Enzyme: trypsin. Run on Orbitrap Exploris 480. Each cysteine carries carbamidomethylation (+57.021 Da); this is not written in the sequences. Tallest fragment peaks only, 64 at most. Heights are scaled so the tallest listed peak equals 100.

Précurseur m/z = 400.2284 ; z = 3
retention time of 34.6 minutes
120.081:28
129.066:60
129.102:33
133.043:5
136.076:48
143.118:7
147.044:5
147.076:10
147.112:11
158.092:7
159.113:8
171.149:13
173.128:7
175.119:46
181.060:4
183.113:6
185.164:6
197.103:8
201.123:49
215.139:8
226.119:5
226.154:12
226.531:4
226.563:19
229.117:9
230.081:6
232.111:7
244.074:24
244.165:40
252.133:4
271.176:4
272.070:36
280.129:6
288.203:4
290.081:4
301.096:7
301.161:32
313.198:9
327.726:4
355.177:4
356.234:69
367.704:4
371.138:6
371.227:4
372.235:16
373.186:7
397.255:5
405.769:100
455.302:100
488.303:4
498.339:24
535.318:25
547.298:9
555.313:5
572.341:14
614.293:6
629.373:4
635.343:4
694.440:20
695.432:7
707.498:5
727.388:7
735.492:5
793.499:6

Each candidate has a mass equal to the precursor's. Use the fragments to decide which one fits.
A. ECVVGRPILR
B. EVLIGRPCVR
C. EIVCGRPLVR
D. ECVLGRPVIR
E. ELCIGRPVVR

Option A. How many b and y ions match? 9 for A, 3 for B, 2 for C, 6 for D and 2 for E.

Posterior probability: 0.99
Fragment matches:
y1: 175.12
y2: 288.20
y4: 498.34
y5^2: 327.73
y6^2: 356.23
y7^2: 405.77
y8^2: 455.30
y9^2: 535.32
b2: 290.08
y1-NH3: 158.09
y2-NH3: 271.18
y6-NH3: 694.44
y7-NH3: 793.50
y7-NH3^2: 397.26
b2-H2O: 272.07
b3-H2O: 371.14
internal VGR: 313.20
Imm-C(cam): 133.04